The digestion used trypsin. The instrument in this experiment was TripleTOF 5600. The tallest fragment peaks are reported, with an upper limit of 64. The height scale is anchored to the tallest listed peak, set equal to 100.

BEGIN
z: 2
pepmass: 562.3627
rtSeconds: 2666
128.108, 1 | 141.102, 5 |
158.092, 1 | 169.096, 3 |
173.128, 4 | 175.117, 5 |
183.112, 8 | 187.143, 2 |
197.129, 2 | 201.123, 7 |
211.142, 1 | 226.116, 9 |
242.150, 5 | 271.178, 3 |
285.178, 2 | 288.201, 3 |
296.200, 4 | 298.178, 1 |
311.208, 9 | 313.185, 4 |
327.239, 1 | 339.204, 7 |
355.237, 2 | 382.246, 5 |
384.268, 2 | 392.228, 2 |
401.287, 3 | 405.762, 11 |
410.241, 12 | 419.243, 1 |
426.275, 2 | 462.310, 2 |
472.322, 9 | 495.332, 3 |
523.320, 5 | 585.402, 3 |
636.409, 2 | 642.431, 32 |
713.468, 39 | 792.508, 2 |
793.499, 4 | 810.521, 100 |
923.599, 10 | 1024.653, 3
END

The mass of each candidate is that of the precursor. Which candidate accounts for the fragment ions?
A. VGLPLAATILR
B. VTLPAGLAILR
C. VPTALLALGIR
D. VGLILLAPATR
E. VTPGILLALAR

B (VTLPAGLAILR). A count of matched b and y ions gives 4 for A, 13 for B, 6 for C, 2 for D and 6 for E.

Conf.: 99%
Labelled peaks: {"141.102": "int. PA-28", "158.092": "y1-17", "169.096": "int. PA", "173.128": "a2", "175.117": "y1", "183.112": "b2-18", "201.123": "b2", "211.142": "int. LP", "226.116": "int. PAG", "242.150": "int. AGL", "271.178": "y2-17", "288.201": "y2", "296.200": "b3-18", "313.185": "int. AGLA", "339.204": "int. LPAG", "355.237": "int. GLAI", "401.287": "y3", "405.762": "y8(2+)", "410.241": "int. PAGLA", "462.310": "y9(2+)", "472.322": "y4", "523.320": "int. PAGLAI", "585.402": "y5", "642.431": "y6", "713.468": "y7", "793.499": "y8-17", "810.521": "y8", "923.599": "y9", "1024.653": "y10"}